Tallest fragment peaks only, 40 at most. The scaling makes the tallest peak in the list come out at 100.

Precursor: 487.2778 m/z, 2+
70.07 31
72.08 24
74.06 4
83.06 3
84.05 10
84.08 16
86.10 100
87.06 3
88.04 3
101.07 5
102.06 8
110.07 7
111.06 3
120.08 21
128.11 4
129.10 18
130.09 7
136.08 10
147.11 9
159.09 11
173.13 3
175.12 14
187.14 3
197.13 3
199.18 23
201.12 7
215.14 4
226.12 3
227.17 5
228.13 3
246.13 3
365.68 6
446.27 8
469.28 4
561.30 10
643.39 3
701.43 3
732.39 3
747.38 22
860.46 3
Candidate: LLWDTVAR
Match confidence: 99%
Other candidates: none in contention
Mods: none; Elemental formula: C45H72N12O12; Theoretical neutral mass: 972.5393 Da; Backbone bonds with an ion: 5 of 7; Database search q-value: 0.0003; Measured neutral mass: 972.541 Da
Fragment assignments: immonium V (72.08), immonium T (74.06), immonium L/I (86.10), immonium D (88.04), immonium W (159.09), TV-CO internal (173.13), y1 (175.12), a2 (199.18), TV internal (201.12), b2 (227.17), y6-NH3²⁺ (365.68), y4 (446.27), y5 (561.30), y6 (747.38), y7 (860.46)

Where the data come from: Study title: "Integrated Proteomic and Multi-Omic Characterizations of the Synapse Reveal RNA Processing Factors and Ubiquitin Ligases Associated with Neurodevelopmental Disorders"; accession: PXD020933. Organisms in this study: Homo sapiens and Mus musculus. Sample details: strain: hiPSC-derived induced neurons; material: induced neurons; time: 3 weeks; extract: postsynaptic density fraction. The proteins were cleaved with trypsin. Instrument: Q Exactive (fragmentation by HCD).